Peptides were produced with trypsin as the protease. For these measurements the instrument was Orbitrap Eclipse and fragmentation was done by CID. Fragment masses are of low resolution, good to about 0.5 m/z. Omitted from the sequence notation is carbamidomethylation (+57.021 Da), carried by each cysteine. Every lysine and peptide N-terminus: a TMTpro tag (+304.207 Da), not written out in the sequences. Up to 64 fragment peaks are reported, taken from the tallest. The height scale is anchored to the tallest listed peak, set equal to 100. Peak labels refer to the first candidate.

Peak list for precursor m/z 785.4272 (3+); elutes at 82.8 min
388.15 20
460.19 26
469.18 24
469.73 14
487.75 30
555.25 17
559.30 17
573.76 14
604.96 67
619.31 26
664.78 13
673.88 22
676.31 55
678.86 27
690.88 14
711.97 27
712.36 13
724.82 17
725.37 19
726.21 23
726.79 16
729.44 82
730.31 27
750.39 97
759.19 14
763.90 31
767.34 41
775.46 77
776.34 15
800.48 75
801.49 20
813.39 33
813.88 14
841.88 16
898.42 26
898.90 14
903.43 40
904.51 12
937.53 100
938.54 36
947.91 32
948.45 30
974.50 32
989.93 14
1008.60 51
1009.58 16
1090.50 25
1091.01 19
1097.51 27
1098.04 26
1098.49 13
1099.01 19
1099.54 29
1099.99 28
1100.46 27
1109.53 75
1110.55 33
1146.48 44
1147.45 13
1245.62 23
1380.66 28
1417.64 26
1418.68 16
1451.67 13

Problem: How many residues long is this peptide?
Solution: 20 residues long.

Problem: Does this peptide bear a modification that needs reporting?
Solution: No, none.

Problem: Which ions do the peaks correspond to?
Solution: y3 at 460.19 | y4 at 559.30 | y6 at 729.44 | y7 at 800.48 | y8 at 937.53 | y9 at 1008.60 | y10 at 1109.53 | y10++ at 555.25 | y11++ at 604.96 | y13 at 1380.66 | y13++ at 690.88 | y14 at 1451.67 | y14++ at 726.21 | y19++ at 989.93 | b3 at 619.31 | b4 at 676.31 | b5 at 775.46 | b6 at 903.43 | b7 at 974.50 | b9 at 1146.48 | b10 at 1245.62 | b11++ at 673.88 | b12 at 1417.64 | b14++ at 813.39 | b15++ at 841.88 | b16++ at 898.42 | b17++ at 947.91 | b19++ at 1090.50 | y6-NH3 at 712.36 | b11-H2O++ at 664.78 | y6 isotope at 730.31 | b5 isotope at 776.34 | y7 isotope at 801.49 | b6 isotope at 904.51 | y8 isotope at 938.54 | y9 isotope at 1009.58 | y10 isotope at 1110.55 | b9 isotope at 1147.45 | b12 isotope at 1418.68

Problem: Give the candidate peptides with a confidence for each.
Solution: AGWGVQAGDVTAHAGLVWVR (prob. 99%)

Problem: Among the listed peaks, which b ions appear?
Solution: b3, b4, b5, b6, b7, b9, b10, b11, b12, b14, b15, b16, b17 and b19.

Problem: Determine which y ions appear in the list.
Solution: y3, y4, y6, y7, y8, y9, y10, y11, y13, y14 and y19.

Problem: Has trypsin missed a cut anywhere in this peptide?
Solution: There are none.

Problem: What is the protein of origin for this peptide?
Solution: Putative secreted alkaline phosphatase (KY5_0421, A0A291Q135), residues 46 to 65.